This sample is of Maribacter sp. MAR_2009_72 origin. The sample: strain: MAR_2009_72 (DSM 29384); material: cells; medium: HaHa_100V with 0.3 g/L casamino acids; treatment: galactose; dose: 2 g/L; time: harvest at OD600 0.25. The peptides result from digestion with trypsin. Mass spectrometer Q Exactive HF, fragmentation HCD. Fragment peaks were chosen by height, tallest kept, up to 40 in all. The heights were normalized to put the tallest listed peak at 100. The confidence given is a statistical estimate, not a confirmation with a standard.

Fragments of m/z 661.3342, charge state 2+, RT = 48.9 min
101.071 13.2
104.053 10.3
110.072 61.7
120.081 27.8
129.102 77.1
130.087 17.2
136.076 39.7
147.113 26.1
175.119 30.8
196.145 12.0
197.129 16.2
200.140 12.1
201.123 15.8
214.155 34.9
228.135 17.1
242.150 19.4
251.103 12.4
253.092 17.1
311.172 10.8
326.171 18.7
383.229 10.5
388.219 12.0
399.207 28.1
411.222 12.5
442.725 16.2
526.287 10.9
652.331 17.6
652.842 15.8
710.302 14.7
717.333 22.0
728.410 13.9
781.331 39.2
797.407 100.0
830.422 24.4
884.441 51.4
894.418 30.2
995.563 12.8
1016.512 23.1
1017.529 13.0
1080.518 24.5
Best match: QLSVLAEAM(ox)GMR, probability 0.60; else QLSVLAEAMGM(ox)R, probability 0.35
The fragments leave the site open.
Measured neutral mass: 1320.654 Da
Assignments for the first candidate: [(101.071, "a1"), (104.053, "imm M"), (175.119, "y1"), (214.155, "a2"), (242.150, "b2"), (311.172, "b3-H2O"), (411.222, "b4-NH3"), (652.331, "parent-H2O++"), (710.302, "y6"), (717.333, "y7-CH4SO"), (781.331, "y7"), (830.422, "y8-CH4SO"), (894.418, "y8"), (1016.512, "b10"), (1080.518, "y10")]